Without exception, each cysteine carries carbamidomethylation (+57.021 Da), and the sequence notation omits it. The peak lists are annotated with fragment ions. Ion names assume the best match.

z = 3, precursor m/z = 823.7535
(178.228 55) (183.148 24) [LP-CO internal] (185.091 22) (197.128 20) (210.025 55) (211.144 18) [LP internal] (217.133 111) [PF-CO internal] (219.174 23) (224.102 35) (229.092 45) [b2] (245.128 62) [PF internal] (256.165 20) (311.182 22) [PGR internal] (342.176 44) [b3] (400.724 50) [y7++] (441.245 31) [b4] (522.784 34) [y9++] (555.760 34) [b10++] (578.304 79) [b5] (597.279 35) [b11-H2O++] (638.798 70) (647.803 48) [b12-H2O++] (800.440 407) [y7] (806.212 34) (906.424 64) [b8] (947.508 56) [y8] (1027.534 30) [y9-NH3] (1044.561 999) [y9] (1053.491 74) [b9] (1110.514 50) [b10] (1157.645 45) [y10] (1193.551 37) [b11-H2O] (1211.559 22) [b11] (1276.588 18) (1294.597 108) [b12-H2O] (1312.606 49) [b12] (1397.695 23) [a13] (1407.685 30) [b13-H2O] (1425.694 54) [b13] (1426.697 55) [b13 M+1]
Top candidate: NNLVHPCAFGTTLPFPGRPNLF, probability 99%
Error: -1.5 ppm | Matched intensity: 89% | Backbone bonds with an ion: 12 of 21 | Peptide ends: one end was not made by the enzyme | Order taken from the database: P6-A8, P16-F22

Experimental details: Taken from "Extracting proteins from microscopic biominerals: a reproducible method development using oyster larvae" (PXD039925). Taxon: Magallana hongkongensis. Method development for extracting proteins from microscopic biominerals, using the larval shells of the Hong Kong oyster. Shell proteins were extracted and analysed by bottom-up proteomics to establish a reproducible workflow. Experimental condition: material: larval shell; time: larva. enzyme=trypsin. Instrument and fragmentation method: Orbitrap Fusion Lumos, HCD.